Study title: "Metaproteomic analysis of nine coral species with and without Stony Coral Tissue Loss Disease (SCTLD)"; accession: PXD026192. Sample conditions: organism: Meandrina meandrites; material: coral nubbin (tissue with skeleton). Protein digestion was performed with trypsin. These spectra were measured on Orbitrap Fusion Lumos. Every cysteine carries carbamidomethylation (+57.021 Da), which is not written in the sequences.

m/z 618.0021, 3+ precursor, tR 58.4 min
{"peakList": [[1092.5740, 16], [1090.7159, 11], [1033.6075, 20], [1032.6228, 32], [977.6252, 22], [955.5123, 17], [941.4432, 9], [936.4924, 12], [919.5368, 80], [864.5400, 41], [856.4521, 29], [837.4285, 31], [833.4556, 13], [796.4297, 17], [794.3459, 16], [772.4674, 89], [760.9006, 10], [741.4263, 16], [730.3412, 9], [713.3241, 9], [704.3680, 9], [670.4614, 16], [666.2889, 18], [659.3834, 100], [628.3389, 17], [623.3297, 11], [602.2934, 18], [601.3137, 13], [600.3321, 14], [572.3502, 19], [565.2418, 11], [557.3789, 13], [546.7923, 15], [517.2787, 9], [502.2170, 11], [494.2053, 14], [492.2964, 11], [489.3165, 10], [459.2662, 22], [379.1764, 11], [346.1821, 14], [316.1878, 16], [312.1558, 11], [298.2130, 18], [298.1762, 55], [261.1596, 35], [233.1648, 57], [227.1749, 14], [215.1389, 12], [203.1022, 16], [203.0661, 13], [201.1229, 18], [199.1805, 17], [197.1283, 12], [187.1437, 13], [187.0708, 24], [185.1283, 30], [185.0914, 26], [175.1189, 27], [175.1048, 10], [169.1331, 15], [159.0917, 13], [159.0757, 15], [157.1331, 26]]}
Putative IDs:
* IFAISDIHVDIPENLR - 99%
Mods: none; Elemental formula: C84H134N22O25; Calculated mass: 1850.9890 Da; Precursor mass error: -2.5 ppm; Backbone bonds with an ion: 9 of 15; Measured neutral mass: 1850.984 Da; Order not shown by the fragments: I1-F2, S5-I7, P12-L15
Identified fragments:
y1 +R: 175.1189
y5: 628.3389
y6 +I: 741.4263
y7 +D: 856.4521
y8 +V: 955.5123
y9 +H: 1092.5740
y9^2+: 546.7923
y12^2+ +SDI: 704.3680
y13^2+ +I: 760.9006
y14^2+ +A: 796.4297
b2 +IF: 261.1596
a2: 233.1648